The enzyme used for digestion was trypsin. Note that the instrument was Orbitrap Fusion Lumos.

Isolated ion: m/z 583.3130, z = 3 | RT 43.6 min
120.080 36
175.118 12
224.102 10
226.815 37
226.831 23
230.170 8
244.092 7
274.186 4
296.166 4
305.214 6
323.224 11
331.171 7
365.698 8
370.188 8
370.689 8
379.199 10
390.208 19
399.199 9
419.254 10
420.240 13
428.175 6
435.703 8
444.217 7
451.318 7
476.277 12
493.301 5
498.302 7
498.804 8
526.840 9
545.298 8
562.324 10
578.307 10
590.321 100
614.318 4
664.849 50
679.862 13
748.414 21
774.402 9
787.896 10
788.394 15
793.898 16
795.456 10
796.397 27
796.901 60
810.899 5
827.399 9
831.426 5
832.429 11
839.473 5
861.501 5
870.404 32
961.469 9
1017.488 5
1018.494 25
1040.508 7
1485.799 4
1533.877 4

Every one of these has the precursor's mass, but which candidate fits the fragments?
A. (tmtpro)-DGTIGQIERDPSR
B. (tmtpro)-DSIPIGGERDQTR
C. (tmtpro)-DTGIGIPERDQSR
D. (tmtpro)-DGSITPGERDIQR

C, that is, (tmtpro)-DTGIGIPERDQSR. The number of matched b and y ions is 5 for A, 3 for B, 11 for C and 3 for D.

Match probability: 99%
Annotation:
175.118,y(1)+
305.214,tag ion
331.171,y(5)++
390.208,y(3)+
420.240,b(1)+
435.703,y(7)-NH3++
444.217,y(7)++
578.307,b(3)+
614.318,y(11)++
664.849,y(12)++
679.862,b(10)++
748.414,b(5)+
861.501,b(6)+
870.404,y(7)-NH3+
1040.508,y(9)-NH3+